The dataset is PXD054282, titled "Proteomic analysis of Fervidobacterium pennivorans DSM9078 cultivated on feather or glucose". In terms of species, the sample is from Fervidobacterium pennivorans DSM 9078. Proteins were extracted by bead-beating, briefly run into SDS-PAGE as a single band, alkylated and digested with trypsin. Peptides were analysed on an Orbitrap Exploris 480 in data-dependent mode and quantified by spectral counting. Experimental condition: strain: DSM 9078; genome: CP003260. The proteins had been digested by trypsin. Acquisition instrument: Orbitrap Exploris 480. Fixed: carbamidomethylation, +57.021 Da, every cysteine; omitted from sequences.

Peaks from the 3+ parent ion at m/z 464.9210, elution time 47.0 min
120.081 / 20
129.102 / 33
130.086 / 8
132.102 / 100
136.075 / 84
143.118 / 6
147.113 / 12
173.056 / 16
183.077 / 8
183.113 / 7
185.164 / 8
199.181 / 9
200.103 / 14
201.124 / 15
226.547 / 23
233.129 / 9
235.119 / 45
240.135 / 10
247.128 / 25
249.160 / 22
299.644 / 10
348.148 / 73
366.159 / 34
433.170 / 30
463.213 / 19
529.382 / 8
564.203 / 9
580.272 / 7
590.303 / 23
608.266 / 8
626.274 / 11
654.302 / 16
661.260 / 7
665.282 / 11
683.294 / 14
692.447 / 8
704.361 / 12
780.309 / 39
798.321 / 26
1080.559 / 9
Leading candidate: AQIGDTDYLLRK
Confidence: fairly confident, 90%
Modified residues: none | Molecular formula: C61H101N17O20 | Cleavages seen: 5 of 11 | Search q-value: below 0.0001 | Protein: Uncharacterized protein (Ferpe_1916, H9UEM2) | Measured neutral mass: 1391.741 Da
Annotated peaks:
147.113	y1
529.382	y4
692.447	y5
1080.559	y9
200.103	b2
129.102	y1-H2O
130.086	y1-NH3
183.077	b2-NH3
683.294	b7-H2O
136.075	Imm-Y